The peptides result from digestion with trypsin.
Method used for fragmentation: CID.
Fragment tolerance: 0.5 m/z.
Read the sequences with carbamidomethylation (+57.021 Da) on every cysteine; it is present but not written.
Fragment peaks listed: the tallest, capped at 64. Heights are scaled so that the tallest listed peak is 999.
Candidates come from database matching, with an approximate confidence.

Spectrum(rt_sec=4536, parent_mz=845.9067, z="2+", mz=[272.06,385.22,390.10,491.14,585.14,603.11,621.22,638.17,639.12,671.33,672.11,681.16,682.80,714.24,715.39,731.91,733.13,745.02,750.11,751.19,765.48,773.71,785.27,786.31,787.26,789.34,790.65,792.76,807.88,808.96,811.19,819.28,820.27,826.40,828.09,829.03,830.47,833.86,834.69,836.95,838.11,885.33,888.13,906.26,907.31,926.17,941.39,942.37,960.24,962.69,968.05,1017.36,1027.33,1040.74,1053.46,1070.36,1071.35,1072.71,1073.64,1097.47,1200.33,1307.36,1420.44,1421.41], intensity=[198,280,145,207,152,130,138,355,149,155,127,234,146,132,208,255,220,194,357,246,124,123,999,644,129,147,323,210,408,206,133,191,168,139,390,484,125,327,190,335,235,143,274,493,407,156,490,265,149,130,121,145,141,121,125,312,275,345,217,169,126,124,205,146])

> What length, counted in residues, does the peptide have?
Peptide length = 16 residues.

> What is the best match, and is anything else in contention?
SDFTGLEGVFFTGASR, confident

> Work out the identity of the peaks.
390.10 y4, 491.14 y5, 638.17 y6, 785.27 y7, 941.39 y9, 1070.36 y10, 671.33 y13 2+, 745.02 y14 2+, 621.22 b6, 750.11 b7, 906.26 b9, 1200.33 b11, 603.11 b6-H2O, 836.95 parent-H2O 2+, 639.12 y6 13C, 786.31 y7 13C, 942.37 y9 13C

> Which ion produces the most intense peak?
At m/z 785.27 the ion is y7, which denotes the last 7 residues (FFTGASR), charge 1+.